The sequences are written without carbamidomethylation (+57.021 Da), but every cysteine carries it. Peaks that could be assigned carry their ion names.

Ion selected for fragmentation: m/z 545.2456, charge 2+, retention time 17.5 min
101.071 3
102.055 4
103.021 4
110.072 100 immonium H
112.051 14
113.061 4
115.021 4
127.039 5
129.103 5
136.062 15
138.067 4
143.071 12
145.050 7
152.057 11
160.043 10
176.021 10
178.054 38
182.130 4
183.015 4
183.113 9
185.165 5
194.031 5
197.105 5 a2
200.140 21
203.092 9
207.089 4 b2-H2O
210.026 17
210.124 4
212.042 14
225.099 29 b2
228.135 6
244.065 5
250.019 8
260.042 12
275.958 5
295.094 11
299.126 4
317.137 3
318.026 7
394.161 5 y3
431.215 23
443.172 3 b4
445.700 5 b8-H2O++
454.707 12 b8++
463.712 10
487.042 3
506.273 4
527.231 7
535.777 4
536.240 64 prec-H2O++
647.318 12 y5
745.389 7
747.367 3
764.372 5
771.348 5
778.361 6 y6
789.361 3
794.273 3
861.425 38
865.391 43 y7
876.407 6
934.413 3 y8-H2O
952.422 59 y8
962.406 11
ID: HSSMPRPDY (confident, 99%)
Mods: none
Monoisotopic mass: 1088.4709 Da
Error: +5.2 ppm
Explained intensity: 44%
Bonds covered: 6 of 8
Protein's organism: Homo sapiens
Measured neutral mass: 1088.477 Da
Order taken from the database: P5-R6, P7-D8

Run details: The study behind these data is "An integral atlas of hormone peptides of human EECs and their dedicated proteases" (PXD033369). The sample was prepared from Homo sapiens. Conditions of this sample: genotype: PCSK2 knockout. Digest: trypsin. Instrument used: Orbitrap Exploris 480.